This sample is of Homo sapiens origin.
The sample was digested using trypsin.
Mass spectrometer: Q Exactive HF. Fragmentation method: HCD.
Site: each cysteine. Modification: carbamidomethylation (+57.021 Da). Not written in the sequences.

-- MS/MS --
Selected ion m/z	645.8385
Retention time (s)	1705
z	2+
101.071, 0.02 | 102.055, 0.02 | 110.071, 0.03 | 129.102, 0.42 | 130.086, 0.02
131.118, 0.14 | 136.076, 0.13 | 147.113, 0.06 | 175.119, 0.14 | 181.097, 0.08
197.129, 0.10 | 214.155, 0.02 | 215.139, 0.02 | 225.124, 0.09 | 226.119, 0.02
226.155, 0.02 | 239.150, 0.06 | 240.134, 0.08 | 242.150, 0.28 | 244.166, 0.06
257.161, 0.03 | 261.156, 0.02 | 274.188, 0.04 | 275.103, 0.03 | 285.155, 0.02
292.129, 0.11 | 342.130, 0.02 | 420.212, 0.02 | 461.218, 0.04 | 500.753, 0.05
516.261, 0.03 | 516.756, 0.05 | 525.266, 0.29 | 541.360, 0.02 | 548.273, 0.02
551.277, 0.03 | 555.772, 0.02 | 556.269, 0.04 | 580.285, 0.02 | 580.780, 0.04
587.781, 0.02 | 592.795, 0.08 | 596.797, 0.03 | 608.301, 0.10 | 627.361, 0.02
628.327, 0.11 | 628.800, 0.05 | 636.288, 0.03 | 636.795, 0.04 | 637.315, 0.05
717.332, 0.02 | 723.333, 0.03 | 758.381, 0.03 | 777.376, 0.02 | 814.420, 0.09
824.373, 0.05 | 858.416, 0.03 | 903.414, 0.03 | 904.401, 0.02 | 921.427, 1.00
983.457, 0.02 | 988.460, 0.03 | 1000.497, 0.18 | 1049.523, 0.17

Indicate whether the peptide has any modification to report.
None.

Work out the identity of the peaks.
175.12 (y1+), 608.30 (y6+), 723.33 (y7+), 824.37 (y8+), 921.43 (y9+), 461.22 (y9++), 1049.52 (y10+), 525.27 (y10++), 242.15 (b2+), 903.41 (y9-H2O+), 904.40 (y9-NH3+), 516.26 (y10-H2O++), 516.76 (y10-NH3++), 580.29 (y11-H2O++), 580.78 (y11-NH3++), 225.12 (b2-NH3+), 214.16 (a2+), 226.16 (int(KP)), 257.16 (int(QK)), 101.07 (Q immonium)

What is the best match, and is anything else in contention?
1. LQKPTDSTASSR (near certain, 99%)

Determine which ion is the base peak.
It is y9+ at m/z 921.427: the last 9 residues (PTDSTASSR), charge 1+.